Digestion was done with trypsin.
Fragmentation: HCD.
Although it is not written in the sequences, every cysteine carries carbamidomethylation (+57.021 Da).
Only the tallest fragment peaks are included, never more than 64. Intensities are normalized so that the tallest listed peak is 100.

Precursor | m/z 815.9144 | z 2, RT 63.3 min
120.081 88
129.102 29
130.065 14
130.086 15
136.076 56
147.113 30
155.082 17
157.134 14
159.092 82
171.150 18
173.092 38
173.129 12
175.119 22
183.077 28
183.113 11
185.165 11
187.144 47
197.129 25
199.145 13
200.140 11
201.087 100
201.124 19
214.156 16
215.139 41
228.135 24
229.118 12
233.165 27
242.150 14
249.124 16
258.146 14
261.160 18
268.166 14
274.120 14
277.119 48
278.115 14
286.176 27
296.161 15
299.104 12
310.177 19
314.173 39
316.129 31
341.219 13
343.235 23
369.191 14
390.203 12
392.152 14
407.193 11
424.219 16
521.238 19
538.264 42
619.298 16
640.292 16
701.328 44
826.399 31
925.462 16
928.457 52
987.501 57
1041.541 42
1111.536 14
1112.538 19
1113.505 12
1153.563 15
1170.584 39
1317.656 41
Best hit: EAIFELNLYNNYK
Estimated probability: 0.99
Modifications: none
Molecular formula: C76H111N17O23
Calculated monoisotopic mass: 1629.8039 Da
Precursor error: +6.4 ppm
Cleavages seen: 10 of 12
Precursor neutral mass: 1629.814 Da
Cleavage: one end was not made by the enzyme
Explained peaks:
mz,ion
201.087,b2
120.081,immonium F
136.076,immonium Y
928.457,y7
277.119,int FE
701.328,y5
538.264,y4
1041.541,y8
1317.656,y10
1170.584,y9
314.173,b3
173.092,a2
147.113,y1
129.102,y1-H2O
183.077,b2-H2O
286.176,a3
233.165,int IF-CO
228.135,int LN
521.238,y4-NH3
310.177,y2
261.160,int IF
249.124,int FE-CO
424.219,y3
130.086,y1-NH3
1153.563,y9-NH3
296.161,b3-H2O
278.115,int YN
341.219,int LNL
390.203,int IFE
200.140,int LN-CO
407.193,y3-NH3